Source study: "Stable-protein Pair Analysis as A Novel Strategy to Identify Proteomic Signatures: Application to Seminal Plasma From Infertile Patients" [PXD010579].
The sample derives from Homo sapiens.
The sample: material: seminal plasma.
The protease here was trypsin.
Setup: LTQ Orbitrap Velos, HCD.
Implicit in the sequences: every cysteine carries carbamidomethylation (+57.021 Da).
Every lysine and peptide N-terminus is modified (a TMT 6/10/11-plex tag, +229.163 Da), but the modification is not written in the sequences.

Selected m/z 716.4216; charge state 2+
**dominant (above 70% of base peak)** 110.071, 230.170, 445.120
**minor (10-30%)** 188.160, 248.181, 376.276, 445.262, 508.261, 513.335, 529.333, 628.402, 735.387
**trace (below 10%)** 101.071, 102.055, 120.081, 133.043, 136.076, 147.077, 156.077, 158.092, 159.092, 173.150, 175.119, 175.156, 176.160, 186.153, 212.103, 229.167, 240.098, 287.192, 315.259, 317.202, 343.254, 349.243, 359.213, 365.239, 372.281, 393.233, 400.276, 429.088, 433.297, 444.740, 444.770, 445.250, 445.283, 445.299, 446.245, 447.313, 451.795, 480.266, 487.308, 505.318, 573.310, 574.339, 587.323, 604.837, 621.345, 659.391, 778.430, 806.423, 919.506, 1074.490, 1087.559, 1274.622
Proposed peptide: YDLNALHK
Est. probability: 99%
PTMs: only the fixed ones
Intensity explained: 43%
Precursor neutral mass: 1430.829 Da
Fragment matches: 376.276 (y1); 513.335 (y2); 393.233 (b1); 508.261 (b2); 621.345 (b3); 735.387 (b4); 806.423 (b5); 919.506 (b6); 365.239 (a1); 480.266 (a2); 778.430 (a5); 110.071 (H immonium); 136.076 (Y immonium); 230.170 (cleaved tag)